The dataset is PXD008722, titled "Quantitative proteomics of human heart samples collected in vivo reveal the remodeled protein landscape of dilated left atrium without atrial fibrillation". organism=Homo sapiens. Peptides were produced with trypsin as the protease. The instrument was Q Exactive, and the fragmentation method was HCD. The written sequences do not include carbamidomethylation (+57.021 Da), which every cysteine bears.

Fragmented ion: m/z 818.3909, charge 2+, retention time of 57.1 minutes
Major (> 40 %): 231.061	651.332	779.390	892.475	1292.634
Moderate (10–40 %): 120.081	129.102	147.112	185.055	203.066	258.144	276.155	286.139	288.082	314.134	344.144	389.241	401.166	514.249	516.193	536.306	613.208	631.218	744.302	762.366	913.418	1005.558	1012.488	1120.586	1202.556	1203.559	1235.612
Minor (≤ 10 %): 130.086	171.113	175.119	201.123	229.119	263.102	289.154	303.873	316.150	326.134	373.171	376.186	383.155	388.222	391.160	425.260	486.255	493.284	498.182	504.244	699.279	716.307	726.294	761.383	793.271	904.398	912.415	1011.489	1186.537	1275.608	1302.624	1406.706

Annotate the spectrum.
120.081 imm F
129.102 y1-H2O
130.086 y1-NH3
147.112 y1
171.113 internal LG
201.123 internal DL-CO
203.066 a2
229.119 internal DL
231.061 b2
258.144 y2-H2O
263.102 internal DF
276.155 y2
286.139 internal DLG
288.082 internal GDD
316.150 a3
326.134 b3-H2O
344.144 b3
373.171 a4
376.186 internal DFI
383.155 b4-H2O
389.241 y3
391.160 internal QDF
401.166 b4
498.182 b5-H2O
504.244 internal LQDF
516.193 b5
536.306 y4
613.208 b6-H2O
631.218 b6
651.332 y5
716.307 a7
726.294 b7-H2O
744.302 b7
761.383 y6-H2O
762.366 y6-NH3
779.390 y6
892.475 y7
1005.558 y8
1120.586 y9
1235.612 y10
1275.608 y11-NH3
1292.634 y11

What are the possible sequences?
DDLGDDLLQDFIEK, near certain

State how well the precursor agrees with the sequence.
theoretical_mz=818.3910; error=-0.2 ppm.

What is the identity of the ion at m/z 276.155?
It is y2 at m/z 276.155: the last 2 residues (EK), charge 1+.